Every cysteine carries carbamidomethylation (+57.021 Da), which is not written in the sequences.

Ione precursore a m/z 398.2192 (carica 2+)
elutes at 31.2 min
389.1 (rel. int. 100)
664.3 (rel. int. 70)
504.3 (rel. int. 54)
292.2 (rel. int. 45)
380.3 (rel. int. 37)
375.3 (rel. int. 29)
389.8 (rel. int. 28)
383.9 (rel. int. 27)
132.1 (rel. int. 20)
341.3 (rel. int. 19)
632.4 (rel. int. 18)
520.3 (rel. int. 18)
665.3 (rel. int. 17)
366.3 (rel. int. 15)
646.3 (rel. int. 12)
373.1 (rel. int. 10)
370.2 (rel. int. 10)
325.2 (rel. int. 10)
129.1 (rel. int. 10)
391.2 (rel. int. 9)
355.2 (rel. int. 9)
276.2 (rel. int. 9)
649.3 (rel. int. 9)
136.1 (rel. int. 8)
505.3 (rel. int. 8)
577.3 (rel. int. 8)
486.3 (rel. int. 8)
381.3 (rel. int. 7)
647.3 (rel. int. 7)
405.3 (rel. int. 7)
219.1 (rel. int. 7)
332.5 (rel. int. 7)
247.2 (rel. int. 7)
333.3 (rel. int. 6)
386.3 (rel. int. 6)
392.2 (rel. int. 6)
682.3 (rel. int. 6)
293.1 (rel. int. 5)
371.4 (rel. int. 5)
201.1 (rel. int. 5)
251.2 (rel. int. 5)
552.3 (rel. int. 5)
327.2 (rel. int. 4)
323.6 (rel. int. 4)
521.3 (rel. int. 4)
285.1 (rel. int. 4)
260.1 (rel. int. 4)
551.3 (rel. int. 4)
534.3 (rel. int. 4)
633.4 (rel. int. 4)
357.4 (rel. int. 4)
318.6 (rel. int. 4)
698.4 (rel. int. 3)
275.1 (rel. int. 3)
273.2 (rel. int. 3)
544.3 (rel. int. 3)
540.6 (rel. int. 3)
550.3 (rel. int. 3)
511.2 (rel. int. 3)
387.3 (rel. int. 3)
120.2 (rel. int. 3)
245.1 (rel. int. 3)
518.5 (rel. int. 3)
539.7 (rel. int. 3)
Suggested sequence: YKIDGSL [99%]
Modifications: none; Error: +8.1 ppm; Explained intensity: 56%; Cleavages seen: 6 of 6; Neutral mass: 794.424 Da
Peaks accounted for: {"precursor-H2O++": 389.1, "b6": 664.3, "y5": 504.3, "b2": 292.2, "y1": 132.1, "y6": 632.4, "b4": 520.3, "b6 isotope": 665.3, "b6-H2O": 646.3, "y4-H2O": 373.1, "y4": 391.2, "y3": 276.2, "y5 isotope": 505.3, "b5": 577.3, "y5-H2O": 486.3, "b3": 405.3, "y2": 219.1, "y2-H2O": 201.1, "b4 isotope": 521.3, "y6 isotope": 633.4, "b2-NH3": 275.1}

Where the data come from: Sample details: run type: standard; material: synthetic tryptic peptide pool. The measurements used Orbitrap Fusion ETD as the mass spectrometer and CID for fragmentation. Expect fragment mass errors of up to 0.5 m/z. Sample: chemically synthesised peptides.